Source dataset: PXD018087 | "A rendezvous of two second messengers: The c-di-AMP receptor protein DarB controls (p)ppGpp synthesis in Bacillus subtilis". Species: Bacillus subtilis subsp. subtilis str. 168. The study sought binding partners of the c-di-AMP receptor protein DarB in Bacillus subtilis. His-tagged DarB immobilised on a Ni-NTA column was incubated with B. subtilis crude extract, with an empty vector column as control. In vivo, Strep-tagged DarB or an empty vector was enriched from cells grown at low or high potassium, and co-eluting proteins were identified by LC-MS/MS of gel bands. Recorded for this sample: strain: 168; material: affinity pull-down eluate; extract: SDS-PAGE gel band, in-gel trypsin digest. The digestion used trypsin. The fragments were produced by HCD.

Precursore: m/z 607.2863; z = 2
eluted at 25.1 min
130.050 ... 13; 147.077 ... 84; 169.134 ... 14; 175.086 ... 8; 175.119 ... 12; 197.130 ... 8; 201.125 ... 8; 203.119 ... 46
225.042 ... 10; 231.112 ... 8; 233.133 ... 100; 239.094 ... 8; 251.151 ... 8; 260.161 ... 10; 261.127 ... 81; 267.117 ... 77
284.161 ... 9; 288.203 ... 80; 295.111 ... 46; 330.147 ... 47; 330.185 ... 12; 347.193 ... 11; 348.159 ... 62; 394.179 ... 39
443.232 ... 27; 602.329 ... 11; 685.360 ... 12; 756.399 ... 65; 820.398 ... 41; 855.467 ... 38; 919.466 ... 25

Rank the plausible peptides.
M(ox)FVAM(ox)AQDIR
Confidence: 90%

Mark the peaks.
175.119 (y(1)), 231.112 (b(2)-64), 267.117 (a(2)), 288.203 (y(2)), 295.111 (b(2)), 394.179 (b(3)), 602.329 (y(5)), 685.360 (y(6)-64), 756.399 (y(7)-64), 820.398 (y(7)), 855.467 (y(8)-64), 919.466 (y(8))

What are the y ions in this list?
y1, y2, y5, y7 and y8.

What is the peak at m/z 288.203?
That peak, m/z 288.203, is y(2): the last 2 residues (IR), charge 1+.

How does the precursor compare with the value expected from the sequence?
-4.2 ppm, based on a calculated m/z of 607.2888.